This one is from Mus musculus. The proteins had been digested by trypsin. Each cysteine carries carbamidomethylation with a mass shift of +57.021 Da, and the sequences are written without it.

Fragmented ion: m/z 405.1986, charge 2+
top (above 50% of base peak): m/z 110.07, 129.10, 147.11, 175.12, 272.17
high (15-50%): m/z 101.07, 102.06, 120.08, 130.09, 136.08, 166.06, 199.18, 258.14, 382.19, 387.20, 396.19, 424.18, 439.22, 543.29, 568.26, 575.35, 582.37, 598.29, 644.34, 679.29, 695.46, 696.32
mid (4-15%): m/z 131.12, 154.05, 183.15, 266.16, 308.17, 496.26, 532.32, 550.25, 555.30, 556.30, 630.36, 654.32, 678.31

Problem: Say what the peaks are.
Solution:
ion	m/z
y1	175.12
y3	387.20
y5	543.29
y6	644.34
b1	166.06
precursor-H2O 2+	396.19
internal TGV	258.14
H immonium	110.07

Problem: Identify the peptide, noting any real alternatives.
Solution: [Formyl]-HTGVPDR
Chance of being right: 0.85
Other candidates: none found

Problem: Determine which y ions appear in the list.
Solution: y1, y3, y5 and y6.

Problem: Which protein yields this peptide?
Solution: V(Kappa) gene product (A2NUE7), residues 84 to 90 (shared; other genes: 3).